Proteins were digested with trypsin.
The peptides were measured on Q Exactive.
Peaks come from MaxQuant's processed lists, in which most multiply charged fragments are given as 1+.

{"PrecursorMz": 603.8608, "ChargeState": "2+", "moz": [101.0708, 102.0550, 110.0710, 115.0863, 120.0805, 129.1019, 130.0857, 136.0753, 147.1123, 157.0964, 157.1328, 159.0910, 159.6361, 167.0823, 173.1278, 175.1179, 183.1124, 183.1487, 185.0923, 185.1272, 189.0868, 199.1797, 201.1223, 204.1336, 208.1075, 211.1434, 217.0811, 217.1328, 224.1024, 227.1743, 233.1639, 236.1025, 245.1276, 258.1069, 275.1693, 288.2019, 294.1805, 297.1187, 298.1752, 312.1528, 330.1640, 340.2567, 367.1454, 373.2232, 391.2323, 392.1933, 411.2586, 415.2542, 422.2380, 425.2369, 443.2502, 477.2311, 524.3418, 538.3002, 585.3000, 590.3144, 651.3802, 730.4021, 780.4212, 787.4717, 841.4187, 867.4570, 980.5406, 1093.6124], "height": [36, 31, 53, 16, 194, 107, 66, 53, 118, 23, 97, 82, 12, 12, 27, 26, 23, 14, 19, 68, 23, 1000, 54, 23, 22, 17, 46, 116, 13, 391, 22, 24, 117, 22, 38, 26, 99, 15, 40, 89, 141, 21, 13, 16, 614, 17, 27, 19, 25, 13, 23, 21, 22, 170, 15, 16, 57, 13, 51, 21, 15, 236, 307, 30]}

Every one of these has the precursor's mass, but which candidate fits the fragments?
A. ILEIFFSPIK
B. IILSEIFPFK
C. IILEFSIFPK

B, which is IILSEIFPFK. Number of matched b and y ions: 4 for A, 10 for B and 7 for C.

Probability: 0.99
Identified fragments:
m/z 147.1123: y(1) +K
m/z 294.1805: y(2) +F
m/z 391.2323: y(3) +P
m/z 538.3002: y(4) +F
m/z 651.3802: y(5) +I
m/z 780.4212: y(6) +E
m/z 867.4570: y(7) +S
m/z 980.5406: y(8) +L
m/z 227.1743: b(2) +II
m/z 340.2567: b(3) +L
m/z 129.1019: y(1)-H2O
m/z 130.0857: y(1)-NH3
m/z 373.2232: y(3)-H2O
m/z 199.1797: a(2)
m/z 173.1278: internal-LS-CO
m/z 183.1124: internal-LS-H2O
m/z 189.0868: internal-SE-CO
m/z 201.1223: internal-LS
m/z 217.0811: internal-SE
m/z 217.1328: internal-FP-CO
m/z 245.1276: internal-FP
m/z 312.1528: internal-LSE-H2O
m/z 330.1640: internal-LSE
m/z 392.1933: internal-FPF
m/z 443.2502: internal-ILSE
m/z 477.2311: internal-SEIF
m/z 102.0550: imm. E
m/z 120.0805: imm. F